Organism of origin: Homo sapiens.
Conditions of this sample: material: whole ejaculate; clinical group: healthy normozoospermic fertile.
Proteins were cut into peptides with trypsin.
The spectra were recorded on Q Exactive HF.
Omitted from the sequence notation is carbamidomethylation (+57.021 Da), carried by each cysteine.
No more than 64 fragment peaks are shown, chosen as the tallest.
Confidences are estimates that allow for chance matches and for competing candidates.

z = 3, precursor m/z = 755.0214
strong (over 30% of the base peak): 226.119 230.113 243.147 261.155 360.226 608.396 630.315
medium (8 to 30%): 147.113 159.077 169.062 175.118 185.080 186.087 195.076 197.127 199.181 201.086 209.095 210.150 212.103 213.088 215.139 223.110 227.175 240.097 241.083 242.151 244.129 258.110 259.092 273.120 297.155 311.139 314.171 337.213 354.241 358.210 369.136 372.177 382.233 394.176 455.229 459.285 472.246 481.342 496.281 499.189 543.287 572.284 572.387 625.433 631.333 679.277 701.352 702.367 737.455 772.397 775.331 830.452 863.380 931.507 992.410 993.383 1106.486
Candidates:
* YSNDGAALAELEEQAASANKPN	strong, 90%
Calculated mass: 2262.0400 Da; Intensity explained: 33%; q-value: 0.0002; Source protein: A-kinase anchor protein 4 (AKAP4, Q5JQC9); Protein positions: 714-735; Protein's organism: Homo sapiens; Cleavage: one end was not made by the enzyme; Residues whose order the peaks leave open: Y1-A7, L8-A9, E10-Q14, P21-N22
Assignments:
212.10  y2-H2O
213.09  y2-NH3
223.11  a2
230.11  y2
273.12  int(SAN)
314.17  int(LAE)
358.21  y3
372.18  int(ELE)
455.23  y4-NH3
472.25  y4
543.29  y5
630.32  y6
679.28  b7
701.35  y7
772.40  y8
775.33  b8-NH3
863.38  b9